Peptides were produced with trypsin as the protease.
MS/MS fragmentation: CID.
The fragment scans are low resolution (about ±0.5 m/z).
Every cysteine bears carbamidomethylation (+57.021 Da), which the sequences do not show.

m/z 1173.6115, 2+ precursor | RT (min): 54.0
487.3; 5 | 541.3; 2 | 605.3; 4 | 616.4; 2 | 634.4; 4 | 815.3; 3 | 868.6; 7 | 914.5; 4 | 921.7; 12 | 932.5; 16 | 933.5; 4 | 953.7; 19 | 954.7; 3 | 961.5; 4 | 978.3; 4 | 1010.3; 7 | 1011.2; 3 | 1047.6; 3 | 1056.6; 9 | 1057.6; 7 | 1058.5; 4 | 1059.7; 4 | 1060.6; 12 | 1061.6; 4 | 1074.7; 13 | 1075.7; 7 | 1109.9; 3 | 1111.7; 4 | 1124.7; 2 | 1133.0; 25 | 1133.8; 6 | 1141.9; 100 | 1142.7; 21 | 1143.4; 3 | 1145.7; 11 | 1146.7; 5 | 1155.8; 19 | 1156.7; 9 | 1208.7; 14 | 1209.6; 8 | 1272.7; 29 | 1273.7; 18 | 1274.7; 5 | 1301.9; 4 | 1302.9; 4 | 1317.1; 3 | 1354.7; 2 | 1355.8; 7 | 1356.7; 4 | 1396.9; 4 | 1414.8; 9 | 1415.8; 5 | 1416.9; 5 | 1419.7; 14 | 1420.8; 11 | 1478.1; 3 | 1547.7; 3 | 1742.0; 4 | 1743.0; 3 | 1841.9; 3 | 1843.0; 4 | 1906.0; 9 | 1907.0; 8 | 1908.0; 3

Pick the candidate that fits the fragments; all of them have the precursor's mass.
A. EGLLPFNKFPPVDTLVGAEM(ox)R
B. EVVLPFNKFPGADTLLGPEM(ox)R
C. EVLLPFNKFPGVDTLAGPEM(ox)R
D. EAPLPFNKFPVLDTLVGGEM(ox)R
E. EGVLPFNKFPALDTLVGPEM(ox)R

Result: B, EVVLPFNKFPGADTLLGPEM(ox)R. A count of matched b and y ions gives 1 for A, 14 for B, 3 for C, 2 for D and 3 for E.

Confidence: 99%
Ion assignments:
605.3  y5
914.5  y8-H2O
932.5  y8
933.5  y8 13C
953.7  y17^2+
1010.3  y18^2+
1047.6  y9
1056.6  b9-H2O
1059.7  y19^2+
1074.7  b9
1075.7  b9 13C
1272.7  y12
1273.7  y12 13C
1396.9  b13-H2O
1414.8  b13
1415.8  b13 13C
1419.7  y13
1420.8  y13 13C
1547.7  y14
1742.0  b16
1743.0  b16 13C
1906.0  y17
1907.0  y17 13C